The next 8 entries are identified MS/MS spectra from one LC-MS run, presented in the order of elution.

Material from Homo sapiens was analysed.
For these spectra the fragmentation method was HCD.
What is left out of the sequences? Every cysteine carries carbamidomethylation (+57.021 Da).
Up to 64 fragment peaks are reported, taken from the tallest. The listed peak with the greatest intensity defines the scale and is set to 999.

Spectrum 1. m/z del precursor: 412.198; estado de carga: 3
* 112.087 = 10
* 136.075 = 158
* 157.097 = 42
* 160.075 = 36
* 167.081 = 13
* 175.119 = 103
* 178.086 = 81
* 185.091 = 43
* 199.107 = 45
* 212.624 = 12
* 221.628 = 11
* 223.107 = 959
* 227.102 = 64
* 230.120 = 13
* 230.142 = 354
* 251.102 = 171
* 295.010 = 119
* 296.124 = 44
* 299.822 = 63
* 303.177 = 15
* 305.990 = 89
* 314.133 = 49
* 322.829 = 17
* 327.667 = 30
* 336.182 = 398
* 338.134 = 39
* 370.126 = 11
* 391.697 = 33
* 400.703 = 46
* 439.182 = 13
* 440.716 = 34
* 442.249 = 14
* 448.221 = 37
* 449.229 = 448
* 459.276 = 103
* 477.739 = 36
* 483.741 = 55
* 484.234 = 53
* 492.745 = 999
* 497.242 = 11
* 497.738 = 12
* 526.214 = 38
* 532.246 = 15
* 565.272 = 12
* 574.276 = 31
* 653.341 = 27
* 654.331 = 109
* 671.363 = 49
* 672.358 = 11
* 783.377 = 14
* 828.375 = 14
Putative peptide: SYSPEPDQRR
Posterior probability: 99%
Species: Homo sapiens
Observed mass: 1233.572 Da
Order not shown by the fragments: P6-D7, Q8-R9
Labelled peaks:
- immonium R-NH3, 112.087
- immonium Y, 136.075
- SP-CO internal, 157.097
- SP-H2O internal, 167.081
- y1, 175.119
- SP internal, 185.091
- PE-CO internal, 199.107
- y3-NH3++, 221.628
- a2, 223.107
- PE internal, 227.102
- y3++, 230.142
- b2, 251.102
- SPE-H2O internal, 296.124
- y7+++, 299.822
- SPE internal, 314.133
- y5-NH3++, 327.667
- y5++, 336.182
- b3, 338.134
- y6-H2O++, 391.697
- y6++, 400.703
- PEPD internal, 439.182
- y7-NH3++, 440.716
- y3-NH3, 442.249
- y7++, 449.229
- y3, 459.276
- y8-H2O++, 483.741
- y8-NH3++, 484.234
- y8++, 492.745
- PDQR internal, 497.242
- y9-H2O++, 565.272
- y9++, 574.276
- y5-H2O, 653.341
- y5-NH3, 654.331
- y6-NH3, 783.377

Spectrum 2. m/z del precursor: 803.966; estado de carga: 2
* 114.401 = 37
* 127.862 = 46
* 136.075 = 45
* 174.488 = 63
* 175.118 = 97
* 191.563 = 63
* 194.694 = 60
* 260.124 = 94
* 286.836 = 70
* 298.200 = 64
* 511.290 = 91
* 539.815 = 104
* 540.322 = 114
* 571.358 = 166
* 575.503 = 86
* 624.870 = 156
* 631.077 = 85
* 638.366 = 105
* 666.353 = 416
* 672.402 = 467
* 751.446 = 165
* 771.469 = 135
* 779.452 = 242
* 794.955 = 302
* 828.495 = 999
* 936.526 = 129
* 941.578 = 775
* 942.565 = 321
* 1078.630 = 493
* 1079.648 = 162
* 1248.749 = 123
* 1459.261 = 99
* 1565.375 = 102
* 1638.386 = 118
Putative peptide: TGTVGLHLGVTPSVIR
Posterior probability: 99%
Species: Homo sapiens
Observed mass: 1605.917 Da
Order not shown by the fragments: T1-T3, G5-L6, P12-I15
Labelled peaks:
- y1, 175.118
- b3, 260.124
- b6-H2O, 511.290
- y10++, 539.815
- y10++ M+1, 540.322
- y5, 571.358
- y12++, 624.870
- b7, 666.353
- y6, 672.402
- a8, 751.446
- y7, 771.469
- b8, 779.452
- precursor-H2O++, 794.955
- y8, 828.495
- y9, 941.578
- y10, 1078.630
- y12, 1248.749

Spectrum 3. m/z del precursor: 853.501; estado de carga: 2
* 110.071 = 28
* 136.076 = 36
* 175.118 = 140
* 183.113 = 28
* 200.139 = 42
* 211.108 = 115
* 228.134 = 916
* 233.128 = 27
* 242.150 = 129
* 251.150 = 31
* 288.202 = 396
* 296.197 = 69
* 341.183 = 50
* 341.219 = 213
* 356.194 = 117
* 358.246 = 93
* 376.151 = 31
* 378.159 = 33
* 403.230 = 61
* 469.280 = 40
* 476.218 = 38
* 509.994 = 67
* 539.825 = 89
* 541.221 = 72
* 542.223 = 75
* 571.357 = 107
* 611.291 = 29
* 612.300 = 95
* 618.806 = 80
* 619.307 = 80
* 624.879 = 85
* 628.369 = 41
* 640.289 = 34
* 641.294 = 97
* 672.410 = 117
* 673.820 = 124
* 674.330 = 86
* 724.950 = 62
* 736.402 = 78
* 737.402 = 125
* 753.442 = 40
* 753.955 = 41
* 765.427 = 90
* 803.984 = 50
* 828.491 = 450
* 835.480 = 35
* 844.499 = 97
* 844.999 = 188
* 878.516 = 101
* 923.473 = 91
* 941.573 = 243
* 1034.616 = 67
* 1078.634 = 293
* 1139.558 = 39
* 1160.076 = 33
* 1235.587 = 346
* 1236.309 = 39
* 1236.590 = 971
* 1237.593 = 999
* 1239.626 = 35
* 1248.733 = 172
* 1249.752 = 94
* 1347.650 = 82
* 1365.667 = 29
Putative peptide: VTGTVGLHLGVTPSVIR
Posterior probability: 99%
Species: Homo sapiens
Observed mass: 1704.987 Da
Order not shown by the fragments: V1-T2, G3-V5, G6-L7, G10-V11, P13-V15
Labelled peaks:
- immonium H, 110.071
- y1, 175.118
- b2-H2O, 183.113
- y2, 288.202
- b4-H2O, 341.183
- y10++, 539.825
- y5, 571.357
- y12++, 624.879
- b7, 628.369
- y6, 672.410
- y15++, 753.442
- b8, 765.427
- y8, 828.491
- precursor-H2O++, 844.499
- precursor-NH3++, 844.999
- b9, 878.516
- y9, 941.573
- b11, 1034.616
- y10, 1078.634
- y12, 1248.733

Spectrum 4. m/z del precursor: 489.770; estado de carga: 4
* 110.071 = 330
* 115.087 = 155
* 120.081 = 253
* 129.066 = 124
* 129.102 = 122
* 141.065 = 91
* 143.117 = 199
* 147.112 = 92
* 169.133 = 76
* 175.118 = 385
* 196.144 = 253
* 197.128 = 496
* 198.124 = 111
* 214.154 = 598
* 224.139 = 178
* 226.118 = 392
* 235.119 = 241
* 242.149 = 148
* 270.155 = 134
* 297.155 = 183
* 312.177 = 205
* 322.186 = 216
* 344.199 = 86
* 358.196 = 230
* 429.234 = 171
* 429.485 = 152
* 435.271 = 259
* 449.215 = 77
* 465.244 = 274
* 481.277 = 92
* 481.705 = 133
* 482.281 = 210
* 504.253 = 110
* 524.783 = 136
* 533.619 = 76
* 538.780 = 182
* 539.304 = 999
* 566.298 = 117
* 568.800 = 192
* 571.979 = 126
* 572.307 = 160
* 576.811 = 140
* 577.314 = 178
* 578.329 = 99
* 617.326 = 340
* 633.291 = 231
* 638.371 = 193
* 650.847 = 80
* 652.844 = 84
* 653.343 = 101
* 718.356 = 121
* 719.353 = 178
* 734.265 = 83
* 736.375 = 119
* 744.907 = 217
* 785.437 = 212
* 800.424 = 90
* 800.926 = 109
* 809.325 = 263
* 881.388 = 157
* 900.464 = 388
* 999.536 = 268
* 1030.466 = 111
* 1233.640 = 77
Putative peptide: QLPQALAPHVDFVGGLHR with an M+1 precursor
Posterior probability: 90%
Species: Homo sapiens
Observed mass: 1955.051 Da (M+1 peak)
Order not shown by the fragments: Q1-L2, P3-Q4, A5-L6, G15-L16
Labelled peaks:
- immonium H, 110.071
- immonium F, 120.081
- y1, 175.118
- PQ-CO internal, 198.124
- a2, 214.154
- b2-H2O, 224.139
- PQ internal, 226.118
- PH internal, 235.119
- b2, 242.149
- y5++, 270.155
- PQA internal, 297.155
- y2, 312.177
- y16++++, 429.234
- y16++++ M+1, 429.485
- PHVD internal, 449.215
- PQALA internal, 481.277
- y4, 482.281
- y5, 539.304
- y10++, 568.800
- y16+++, 571.979
- b11-H2O++, 576.811
- b11-H2O++ M+1, 577.314
- PQALAP internal, 578.329
- y11++, 617.326
- y6, 638.371
- y12++, 652.844
- y12++ M+1, 653.343
- y14++, 744.907
- y7, 785.437
- y15-NH3++, 800.424
- y15-NH3++ M+1, 800.926
- y8, 900.464
- y9, 999.536
- y11, 1233.640

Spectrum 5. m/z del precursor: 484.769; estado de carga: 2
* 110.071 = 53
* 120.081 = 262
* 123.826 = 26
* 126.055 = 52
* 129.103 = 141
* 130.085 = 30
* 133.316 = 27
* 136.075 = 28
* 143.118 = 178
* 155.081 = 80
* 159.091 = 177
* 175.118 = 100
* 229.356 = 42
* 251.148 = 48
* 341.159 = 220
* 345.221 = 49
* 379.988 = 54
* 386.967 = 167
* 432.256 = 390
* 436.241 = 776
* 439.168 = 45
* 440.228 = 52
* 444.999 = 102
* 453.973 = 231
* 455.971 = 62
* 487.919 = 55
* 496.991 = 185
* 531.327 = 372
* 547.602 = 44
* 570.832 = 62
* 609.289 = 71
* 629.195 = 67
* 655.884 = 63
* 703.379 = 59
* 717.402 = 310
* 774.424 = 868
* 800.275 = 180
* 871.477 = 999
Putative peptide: PPGWVSLGR
Posterior probability: 99%
Species: Homo sapiens
Observed mass: 967.523 Da
Order not shown by the fragments: L7-G8
Labelled peaks:
- PG internal, 155.081
- immonium W, 159.091
- y1, 175.118
- PGW internal, 341.159
- y3, 345.221
- y4, 432.256
- y8++, 436.241
- PGWV internal, 440.228
- y5, 531.327
- y6, 717.402
- y7, 774.424
- y8, 871.477

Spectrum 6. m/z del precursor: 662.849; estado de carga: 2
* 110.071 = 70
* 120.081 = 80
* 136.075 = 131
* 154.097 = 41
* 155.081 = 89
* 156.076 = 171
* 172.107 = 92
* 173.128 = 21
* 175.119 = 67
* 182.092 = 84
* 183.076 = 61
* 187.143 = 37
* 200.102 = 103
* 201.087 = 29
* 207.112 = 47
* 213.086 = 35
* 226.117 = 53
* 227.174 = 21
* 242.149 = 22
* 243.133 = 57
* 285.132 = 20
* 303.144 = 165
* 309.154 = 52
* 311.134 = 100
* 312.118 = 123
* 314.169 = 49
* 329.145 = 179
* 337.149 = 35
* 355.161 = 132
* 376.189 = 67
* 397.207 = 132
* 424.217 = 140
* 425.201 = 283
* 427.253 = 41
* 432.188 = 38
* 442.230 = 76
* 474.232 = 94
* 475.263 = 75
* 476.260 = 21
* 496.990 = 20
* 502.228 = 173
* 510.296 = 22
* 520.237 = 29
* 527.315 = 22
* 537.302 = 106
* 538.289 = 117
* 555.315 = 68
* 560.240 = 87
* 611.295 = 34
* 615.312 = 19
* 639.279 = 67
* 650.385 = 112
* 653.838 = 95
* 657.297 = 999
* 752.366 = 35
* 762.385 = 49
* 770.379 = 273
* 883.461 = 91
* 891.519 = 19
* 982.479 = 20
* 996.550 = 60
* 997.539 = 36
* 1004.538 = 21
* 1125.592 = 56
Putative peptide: QAELLLPGAEFH
Posterior probability: 99%
Species: Homo sapiens
Observed mass: 1323.683 Da
Order not shown by the fragments: Q1-A2, G8-A9
Labelled peaks:
- immonium H, 110.071
- immonium F, 120.081
- PG internal, 155.081
- y1, 156.076
- a2, 172.107
- b2-H2O, 182.092
- b2-NH3, 183.076
- b2, 200.102
- AE internal, 201.087
- PGA internal, 226.117
- LL internal, 227.174
- EL internal, 243.133
- y2-H2O, 285.132
- y2, 303.144
- b3-H2O, 311.134
- b3-NH3, 312.118
- AEL internal, 314.169
- b3, 329.145
- PGAE internal, 355.161
- b4-H2O, 424.217
- b4-NH3, 425.201
- AELL internal, 427.253
- y3, 432.188
- b4, 442.230
- PGAEF internal, 502.228
- a5, 527.315
- b5-H2O, 537.302
- b5-NH3, 538.289
- b5, 555.315
- y5, 560.240
- y6-H2O, 639.279
- b6-H2O, 650.385
- precursor-H2O++, 653.838
- y6, 657.297
- y7-H2O, 752.366
- y7, 770.379
- y8, 883.461
- y9, 996.550
- b10-H2O, 1004.538
- y10, 1125.592

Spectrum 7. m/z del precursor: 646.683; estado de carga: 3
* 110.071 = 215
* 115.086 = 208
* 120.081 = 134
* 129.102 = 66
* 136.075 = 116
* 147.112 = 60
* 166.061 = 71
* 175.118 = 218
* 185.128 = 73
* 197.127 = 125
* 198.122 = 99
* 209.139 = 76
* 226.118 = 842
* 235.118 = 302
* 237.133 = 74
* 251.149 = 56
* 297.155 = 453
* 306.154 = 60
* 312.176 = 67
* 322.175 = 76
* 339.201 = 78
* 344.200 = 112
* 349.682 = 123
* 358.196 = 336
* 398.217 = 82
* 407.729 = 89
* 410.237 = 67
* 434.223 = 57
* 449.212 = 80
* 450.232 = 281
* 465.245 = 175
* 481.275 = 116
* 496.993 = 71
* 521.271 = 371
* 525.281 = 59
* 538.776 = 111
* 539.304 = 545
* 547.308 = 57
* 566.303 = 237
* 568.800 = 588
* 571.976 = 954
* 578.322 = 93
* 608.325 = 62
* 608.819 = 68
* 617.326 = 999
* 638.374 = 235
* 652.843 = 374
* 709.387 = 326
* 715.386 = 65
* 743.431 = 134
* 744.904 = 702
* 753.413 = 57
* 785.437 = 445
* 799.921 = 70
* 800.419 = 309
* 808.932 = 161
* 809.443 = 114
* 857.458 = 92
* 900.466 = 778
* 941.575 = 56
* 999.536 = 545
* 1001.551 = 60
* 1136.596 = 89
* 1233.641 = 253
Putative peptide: [-17.0265]-QLPQALAPHVDFVGGLHR
Posterior probability: 99%
Species: Homo sapiens
Observed mass: 1937.027 Da
Order not shown by the fragments: Q1-L2, G14-L16
Labelled peaks:
- immonium H, 110.071
- immonium F, 120.081
- y1, 175.118
- AL internal, 185.128
- a2, 197.127
- PQ-CO internal, 198.122
- HV-CO internal, 209.139
- PQ internal, 226.118
- PH internal, 235.118
- HV internal, 237.133
- LH internal, 251.149
- PQA internal, 297.155
- APH internal, 306.154
- y2, 312.176
- b3, 322.175
- LPQ internal, 339.201
- LPQA internal, 410.237
- PHVD internal, 449.212
- b4, 450.232
- PQALA internal, 481.275
- b5, 521.271
- y5, 539.304
- y10++, 568.800
- y16+++, 571.976
- y11-H2O++, 608.325
- y11-NH3++, 608.819
- y11++, 617.326
- y6, 638.374
- y12++, 652.843
- y13++, 709.387
- y14++, 744.904
- y7, 785.437
- y15-H2O++, 799.921
- y15-NH3++, 800.419
- y15++, 808.932
- y16++, 857.458
- y8, 900.466
- y9, 999.536
- y10, 1136.596
- y11, 1233.641

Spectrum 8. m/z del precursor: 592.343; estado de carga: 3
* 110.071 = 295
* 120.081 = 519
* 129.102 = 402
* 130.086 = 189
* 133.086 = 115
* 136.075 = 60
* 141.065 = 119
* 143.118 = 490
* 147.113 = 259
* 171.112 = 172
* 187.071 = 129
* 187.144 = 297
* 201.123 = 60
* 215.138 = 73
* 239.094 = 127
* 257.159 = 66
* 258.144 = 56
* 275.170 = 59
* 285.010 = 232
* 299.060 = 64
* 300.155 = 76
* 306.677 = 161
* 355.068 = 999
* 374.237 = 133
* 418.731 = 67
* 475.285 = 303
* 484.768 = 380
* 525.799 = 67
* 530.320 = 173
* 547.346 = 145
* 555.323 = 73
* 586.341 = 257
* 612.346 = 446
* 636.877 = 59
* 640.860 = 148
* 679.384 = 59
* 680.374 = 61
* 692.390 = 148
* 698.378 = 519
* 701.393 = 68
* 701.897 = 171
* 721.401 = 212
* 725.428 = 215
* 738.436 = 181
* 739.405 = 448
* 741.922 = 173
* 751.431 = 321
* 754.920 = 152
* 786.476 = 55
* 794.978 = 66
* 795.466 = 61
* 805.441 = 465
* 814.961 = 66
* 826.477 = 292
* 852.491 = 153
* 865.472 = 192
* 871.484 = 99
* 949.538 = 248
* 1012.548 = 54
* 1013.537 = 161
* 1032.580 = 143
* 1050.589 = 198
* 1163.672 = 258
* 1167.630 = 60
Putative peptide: ADLVRPSPLTLHTVQK
Posterior probability: 99%
Species: Homo sapiens
Observed mass: 1774.007 Da
Order not shown by the fragments: V4-R5, P6-S7
Labelled peaks:
- immonium H, 110.071
- y1-H2O, 129.102
- y1-NH3, 130.086
- y1, 147.113
- b2, 187.071
- LT-CO internal, 187.144
- TV internal, 201.123
- LT internal, 215.138
- y2-H2O, 257.159
- y2-NH3, 258.144
- y2, 275.170
- b3, 300.155
- y5++, 306.677
- y3, 374.237
- b8++, 418.731
- y4, 475.285
- b10++, 525.799
- y14+++, 530.320
- b5, 555.323
- precursor-H2O+++, 586.341
- y5, 612.346
- b13-H2O++, 692.390
- b13++, 701.393
- b7-H2O, 721.401
- y6, 725.428
- y13++, 738.436
- b7, 739.405
- b14-H2O++, 741.922
- y14++, 794.978
- b15++, 814.961
- y7, 826.477
- y15++, 852.491
- b9, 949.538
- b10-H2O, 1032.580
- b10, 1050.589
- b11, 1163.672